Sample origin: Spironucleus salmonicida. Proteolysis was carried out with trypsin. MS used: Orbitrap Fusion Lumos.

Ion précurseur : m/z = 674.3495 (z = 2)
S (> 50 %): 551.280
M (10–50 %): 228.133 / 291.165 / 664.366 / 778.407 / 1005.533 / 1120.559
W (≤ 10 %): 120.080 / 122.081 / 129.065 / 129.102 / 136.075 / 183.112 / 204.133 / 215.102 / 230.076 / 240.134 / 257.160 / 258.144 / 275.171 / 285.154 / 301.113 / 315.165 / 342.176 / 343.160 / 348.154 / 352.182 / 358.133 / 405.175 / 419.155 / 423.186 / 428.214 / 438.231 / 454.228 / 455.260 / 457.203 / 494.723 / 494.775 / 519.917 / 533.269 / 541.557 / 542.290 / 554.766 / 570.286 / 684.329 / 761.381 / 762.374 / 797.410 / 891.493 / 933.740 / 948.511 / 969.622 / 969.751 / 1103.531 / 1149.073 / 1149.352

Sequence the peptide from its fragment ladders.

Since the precursor at m/z 674.3495 has charge 2+, its neutral mass is 1346.684 Da.

y series, C-terminal residue first, counted from water plus a proton (19.018):
y2 204.133: +185.115 = possibly G + K (order not shown)
y3 291.165: +87.032 = S
y4 454.228: +163.063 = Y
y5 551.280: +97.052 = P
y6 664.366: +113.086 = L/I
y7 778.407: +114.041 = N
y8 891.493: +113.086 = L/I
y9 948.511: +57.018 = G
y10 1005.533: +57.022 = G
y11 1120.559: +115.026 = D
MH+ minus the last y ion: 227.13 = possibly A + R, or L/I + N, or Q + V (order not shown)

Reading the b ions from the N-terminus, with a proton (1.007) as the start:
b 129.065: +128.058 = possibly Q, or A + G (order not shown)
b 228.133: +99.068 = V
b 343.160: +115.027 = D
b 457.203: +114.043 = a mass that would fit N, or G + G
b 570.286: +113.083 = L/I
b 684.329: +114.043 = N
b 797.410: +113.081 = L/I

Putting the steps together: <128.058>VDGGLNLPYS<185.115>. This is not a full sequence. Leu and Ile weigh the same, so both are written L.

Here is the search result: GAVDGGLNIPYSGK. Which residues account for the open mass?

GA weighs 128.059, for the gap of 128.058.
GK weighs 185.116, for the gap of 185.115.
Whole peptide: calculated 1346.683 Da, measured 1346.684.

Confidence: high
Annotated peaks: 129.07 -> b2 | 129.10 -> y1-H2O | 136.08 -> imm. Y | 204.13 -> y2 | 215.10 -> internal VD | 228.13 -> b3 | 230.08 -> internal DGG | 285.15 -> internal GLN | 291.17 -> y3 | 315.17 -> a4 | 342.18 -> internal GGLN | 343.16 -> b4 | 348.15 -> internal PYS | 405.18 -> internal PYSG | 454.23 -> y4 | 457.20 -> b6 | 533.27 -> y5-H2O | 542.29 -> a7 | 551.28 -> y5 | 570.29 -> b7 | 664.37 -> y6 | 684.33 -> b8 | 761.38 -> y7-NH3 | 778.41 -> y7 | 797.41 -> b9 | 891.49 -> y8 | 948.51 -> y9 | 1005.53 -> y10 | 1103.53 -> y11-NH3 | 1120.56 -> y11